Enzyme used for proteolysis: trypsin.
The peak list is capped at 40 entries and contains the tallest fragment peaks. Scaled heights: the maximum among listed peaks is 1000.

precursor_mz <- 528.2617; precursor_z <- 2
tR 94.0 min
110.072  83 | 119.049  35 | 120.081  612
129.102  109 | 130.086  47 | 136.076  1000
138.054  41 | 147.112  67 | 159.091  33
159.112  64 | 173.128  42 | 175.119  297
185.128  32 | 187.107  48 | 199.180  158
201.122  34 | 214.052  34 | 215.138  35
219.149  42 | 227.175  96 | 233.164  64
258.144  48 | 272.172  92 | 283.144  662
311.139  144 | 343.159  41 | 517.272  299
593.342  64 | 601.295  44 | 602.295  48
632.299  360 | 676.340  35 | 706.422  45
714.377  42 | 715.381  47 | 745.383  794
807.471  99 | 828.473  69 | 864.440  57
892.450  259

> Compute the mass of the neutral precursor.
1054.509 Da, i.e. (m/z − 1.00728) × 2.

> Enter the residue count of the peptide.
8 residues long.

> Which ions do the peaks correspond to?
120.08 imm F, 136.08 imm Y, 175.12 y1+, 283.14 a2+, 311.14 b2+, 343.16 int(LDN), 517.27 y4+, 632.30 y5+, 745.38 y6+, 892.45 y7+

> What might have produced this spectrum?
YFLDNLDR [very high]